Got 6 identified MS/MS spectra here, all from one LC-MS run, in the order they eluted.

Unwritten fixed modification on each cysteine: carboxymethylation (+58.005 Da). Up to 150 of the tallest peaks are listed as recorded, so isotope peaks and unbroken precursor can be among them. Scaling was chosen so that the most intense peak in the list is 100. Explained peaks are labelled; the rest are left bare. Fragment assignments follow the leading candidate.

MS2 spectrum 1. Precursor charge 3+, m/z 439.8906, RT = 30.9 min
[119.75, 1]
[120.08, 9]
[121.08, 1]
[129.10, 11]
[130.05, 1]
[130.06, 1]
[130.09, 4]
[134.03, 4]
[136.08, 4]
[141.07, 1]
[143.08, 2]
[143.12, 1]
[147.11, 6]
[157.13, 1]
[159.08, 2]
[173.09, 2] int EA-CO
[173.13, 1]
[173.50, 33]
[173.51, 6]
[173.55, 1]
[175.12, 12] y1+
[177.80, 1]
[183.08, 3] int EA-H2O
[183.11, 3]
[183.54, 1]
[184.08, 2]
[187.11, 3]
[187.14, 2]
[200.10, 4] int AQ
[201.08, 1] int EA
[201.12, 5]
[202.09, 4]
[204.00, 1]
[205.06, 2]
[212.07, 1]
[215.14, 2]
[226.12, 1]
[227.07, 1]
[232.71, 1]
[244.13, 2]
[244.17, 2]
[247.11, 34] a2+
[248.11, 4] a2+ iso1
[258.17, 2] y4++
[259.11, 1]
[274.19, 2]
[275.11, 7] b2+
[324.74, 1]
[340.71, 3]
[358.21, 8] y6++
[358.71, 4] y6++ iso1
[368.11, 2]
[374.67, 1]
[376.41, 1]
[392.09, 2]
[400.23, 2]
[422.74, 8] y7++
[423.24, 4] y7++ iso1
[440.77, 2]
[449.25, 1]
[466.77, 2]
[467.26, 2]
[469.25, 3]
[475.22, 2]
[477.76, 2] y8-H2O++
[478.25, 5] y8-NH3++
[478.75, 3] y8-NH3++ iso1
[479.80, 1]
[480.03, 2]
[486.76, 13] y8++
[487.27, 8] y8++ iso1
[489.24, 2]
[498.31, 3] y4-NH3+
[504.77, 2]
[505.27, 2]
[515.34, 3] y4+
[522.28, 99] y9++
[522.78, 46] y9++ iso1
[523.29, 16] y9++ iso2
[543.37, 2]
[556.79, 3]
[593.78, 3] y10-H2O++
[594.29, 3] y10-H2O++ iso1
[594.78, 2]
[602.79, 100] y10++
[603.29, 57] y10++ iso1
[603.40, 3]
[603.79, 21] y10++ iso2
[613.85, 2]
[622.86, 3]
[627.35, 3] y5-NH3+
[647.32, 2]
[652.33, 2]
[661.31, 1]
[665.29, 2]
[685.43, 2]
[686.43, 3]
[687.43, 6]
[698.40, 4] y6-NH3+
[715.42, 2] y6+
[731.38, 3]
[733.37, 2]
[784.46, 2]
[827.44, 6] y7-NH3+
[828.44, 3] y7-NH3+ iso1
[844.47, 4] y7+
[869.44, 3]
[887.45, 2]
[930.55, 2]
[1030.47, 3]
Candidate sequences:
- LCAQEAEALRR	99%
Theoretical neutral mass: 1316.6507 Da

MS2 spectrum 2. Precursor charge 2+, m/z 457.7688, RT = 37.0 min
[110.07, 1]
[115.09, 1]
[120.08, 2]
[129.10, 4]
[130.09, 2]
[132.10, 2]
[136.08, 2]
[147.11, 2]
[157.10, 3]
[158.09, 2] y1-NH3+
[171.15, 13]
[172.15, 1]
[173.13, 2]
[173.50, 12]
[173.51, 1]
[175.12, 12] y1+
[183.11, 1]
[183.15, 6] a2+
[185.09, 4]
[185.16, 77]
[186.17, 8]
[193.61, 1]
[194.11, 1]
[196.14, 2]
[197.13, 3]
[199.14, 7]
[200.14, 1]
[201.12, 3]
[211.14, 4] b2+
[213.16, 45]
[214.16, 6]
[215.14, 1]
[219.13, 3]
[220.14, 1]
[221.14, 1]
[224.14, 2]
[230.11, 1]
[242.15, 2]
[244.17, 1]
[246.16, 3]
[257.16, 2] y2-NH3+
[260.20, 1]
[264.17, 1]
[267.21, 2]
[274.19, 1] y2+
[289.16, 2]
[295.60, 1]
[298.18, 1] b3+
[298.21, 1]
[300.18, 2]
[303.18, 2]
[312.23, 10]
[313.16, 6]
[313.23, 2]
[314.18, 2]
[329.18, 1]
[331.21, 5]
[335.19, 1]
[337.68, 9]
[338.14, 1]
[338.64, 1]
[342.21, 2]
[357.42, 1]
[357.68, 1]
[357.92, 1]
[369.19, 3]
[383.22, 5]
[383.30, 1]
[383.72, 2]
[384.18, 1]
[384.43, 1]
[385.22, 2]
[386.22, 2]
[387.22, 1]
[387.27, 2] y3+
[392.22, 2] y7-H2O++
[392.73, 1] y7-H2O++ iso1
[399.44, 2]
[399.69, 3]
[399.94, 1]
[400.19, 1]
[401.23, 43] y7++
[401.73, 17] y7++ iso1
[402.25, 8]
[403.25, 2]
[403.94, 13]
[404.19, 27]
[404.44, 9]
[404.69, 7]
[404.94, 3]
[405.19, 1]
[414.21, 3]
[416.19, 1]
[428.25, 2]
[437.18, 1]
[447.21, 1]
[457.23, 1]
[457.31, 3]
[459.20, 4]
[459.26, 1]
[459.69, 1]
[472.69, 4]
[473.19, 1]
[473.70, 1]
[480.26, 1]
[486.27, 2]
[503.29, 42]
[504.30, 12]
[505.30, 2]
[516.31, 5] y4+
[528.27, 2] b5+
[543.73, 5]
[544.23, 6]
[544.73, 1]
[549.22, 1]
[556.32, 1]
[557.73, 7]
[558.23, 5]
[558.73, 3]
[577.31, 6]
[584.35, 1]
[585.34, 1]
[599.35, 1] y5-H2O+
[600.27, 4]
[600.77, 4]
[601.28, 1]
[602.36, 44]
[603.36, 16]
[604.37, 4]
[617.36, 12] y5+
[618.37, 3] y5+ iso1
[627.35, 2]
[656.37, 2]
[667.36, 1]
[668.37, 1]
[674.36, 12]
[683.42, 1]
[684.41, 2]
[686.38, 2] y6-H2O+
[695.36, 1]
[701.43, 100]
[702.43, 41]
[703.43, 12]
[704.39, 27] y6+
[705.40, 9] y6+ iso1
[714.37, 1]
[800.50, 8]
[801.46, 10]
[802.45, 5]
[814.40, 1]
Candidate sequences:
- LPSTELVR	99%
Theoretical neutral mass: 913.5233 Da

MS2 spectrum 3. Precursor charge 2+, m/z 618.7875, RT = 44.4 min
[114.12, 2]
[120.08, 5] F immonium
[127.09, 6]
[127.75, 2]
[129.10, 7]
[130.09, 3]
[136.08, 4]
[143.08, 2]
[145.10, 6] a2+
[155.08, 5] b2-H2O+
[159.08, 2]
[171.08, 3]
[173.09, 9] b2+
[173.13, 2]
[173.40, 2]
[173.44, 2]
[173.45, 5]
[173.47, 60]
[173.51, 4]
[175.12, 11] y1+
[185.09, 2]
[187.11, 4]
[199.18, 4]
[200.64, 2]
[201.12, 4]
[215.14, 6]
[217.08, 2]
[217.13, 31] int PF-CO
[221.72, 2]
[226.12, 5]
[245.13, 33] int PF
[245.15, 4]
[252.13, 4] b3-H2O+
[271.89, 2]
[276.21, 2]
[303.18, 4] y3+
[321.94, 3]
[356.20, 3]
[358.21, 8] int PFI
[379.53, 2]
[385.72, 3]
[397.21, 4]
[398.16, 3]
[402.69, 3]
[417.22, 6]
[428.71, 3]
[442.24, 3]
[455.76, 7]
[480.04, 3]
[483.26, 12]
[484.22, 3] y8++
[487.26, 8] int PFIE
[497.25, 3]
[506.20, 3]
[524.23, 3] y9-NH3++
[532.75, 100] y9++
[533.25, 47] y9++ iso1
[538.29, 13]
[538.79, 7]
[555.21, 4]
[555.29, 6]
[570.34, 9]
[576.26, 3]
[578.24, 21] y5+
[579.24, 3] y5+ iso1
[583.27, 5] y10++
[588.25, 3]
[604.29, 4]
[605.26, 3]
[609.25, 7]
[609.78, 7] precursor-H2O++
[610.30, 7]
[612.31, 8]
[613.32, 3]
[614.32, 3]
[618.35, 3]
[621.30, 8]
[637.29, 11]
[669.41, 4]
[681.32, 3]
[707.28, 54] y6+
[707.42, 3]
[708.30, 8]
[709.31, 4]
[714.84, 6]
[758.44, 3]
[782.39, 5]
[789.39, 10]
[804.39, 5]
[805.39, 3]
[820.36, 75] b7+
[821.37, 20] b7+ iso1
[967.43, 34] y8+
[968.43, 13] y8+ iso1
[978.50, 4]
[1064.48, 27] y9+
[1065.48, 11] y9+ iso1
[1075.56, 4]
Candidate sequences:
- ATPFIECNGAR	99%
Theoretical neutral mass: 1235.5605 Da

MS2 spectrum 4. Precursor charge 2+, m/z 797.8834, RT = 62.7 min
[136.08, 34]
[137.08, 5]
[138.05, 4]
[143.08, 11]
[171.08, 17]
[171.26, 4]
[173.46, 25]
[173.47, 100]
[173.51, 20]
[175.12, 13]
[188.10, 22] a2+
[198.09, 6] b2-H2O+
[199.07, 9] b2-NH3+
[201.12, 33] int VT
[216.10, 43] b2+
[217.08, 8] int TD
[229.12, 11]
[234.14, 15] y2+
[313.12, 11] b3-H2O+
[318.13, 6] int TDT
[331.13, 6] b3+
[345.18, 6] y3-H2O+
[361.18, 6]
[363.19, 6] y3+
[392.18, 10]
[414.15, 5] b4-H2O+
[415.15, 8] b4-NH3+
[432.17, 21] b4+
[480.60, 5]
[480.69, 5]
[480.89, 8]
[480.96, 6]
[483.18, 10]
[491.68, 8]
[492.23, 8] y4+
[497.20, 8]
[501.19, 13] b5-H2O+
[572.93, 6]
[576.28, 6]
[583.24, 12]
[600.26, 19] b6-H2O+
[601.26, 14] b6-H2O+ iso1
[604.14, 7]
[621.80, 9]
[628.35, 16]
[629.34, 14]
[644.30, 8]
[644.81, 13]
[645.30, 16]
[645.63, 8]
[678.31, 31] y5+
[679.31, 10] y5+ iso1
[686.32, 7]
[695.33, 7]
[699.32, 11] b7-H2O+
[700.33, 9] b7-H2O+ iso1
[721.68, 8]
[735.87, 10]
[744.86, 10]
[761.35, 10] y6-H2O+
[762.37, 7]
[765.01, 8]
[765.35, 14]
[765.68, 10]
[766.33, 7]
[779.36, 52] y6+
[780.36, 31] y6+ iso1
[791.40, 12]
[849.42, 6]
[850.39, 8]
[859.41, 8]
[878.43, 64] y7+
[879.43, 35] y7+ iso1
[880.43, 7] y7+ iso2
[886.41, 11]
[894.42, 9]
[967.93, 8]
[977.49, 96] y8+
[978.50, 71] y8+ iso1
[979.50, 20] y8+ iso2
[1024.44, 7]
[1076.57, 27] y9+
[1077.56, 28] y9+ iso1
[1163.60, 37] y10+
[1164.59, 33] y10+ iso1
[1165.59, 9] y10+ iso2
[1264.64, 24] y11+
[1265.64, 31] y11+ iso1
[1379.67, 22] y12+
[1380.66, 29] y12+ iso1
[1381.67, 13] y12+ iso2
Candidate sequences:
- NTDTSVVVTWEESK	99%
Theoretical neutral mass: 1593.7522 Da

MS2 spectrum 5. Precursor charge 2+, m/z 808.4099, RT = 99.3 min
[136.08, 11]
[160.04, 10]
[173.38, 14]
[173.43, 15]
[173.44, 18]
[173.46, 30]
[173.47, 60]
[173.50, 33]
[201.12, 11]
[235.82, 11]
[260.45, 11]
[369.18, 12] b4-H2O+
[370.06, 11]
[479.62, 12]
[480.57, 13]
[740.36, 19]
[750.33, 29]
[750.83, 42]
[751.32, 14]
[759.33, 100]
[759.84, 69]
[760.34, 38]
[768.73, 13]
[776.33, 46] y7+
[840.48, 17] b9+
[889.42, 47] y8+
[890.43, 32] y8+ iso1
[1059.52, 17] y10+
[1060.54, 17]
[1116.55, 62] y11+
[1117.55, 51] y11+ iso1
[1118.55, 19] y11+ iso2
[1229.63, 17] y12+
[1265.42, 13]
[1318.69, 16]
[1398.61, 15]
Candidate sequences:
- EGISLGGILGQACSPR	90%
Theoretical neutral mass: 1614.8036 Da

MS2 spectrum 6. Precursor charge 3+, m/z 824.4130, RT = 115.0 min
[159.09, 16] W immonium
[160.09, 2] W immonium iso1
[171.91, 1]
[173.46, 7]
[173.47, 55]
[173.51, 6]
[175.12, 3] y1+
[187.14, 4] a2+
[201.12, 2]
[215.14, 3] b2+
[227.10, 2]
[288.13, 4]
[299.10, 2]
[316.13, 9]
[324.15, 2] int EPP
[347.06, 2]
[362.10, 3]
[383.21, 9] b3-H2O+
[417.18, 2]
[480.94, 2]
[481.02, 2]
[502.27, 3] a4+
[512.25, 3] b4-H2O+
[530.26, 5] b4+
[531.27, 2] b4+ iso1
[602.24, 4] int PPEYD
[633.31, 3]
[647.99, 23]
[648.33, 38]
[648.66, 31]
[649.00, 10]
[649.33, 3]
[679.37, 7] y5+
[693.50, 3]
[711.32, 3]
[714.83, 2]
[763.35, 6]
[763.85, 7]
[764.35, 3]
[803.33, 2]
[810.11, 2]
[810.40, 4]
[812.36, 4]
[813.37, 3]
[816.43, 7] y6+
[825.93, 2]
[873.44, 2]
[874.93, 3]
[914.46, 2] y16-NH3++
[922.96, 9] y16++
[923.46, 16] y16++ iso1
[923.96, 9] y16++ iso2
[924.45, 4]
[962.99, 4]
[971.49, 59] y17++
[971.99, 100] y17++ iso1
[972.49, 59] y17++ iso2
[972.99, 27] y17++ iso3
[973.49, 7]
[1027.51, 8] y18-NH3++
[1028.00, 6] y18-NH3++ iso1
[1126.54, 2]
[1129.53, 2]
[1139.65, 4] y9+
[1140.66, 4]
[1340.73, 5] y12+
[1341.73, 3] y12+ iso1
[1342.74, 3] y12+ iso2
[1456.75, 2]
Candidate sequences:
- LTWEPPEYDGGSPILHYVLER	90%
Theoretical neutral mass: 2470.2169 Da

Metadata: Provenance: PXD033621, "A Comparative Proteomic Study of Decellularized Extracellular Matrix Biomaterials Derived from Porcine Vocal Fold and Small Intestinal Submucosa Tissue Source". The biological source of the sample is Sus scrofa. Experimental condition: material: vocal fold; treatment: decellularized. Digested with trypsin. For these measurements the instrument was Orbitrap Fusion.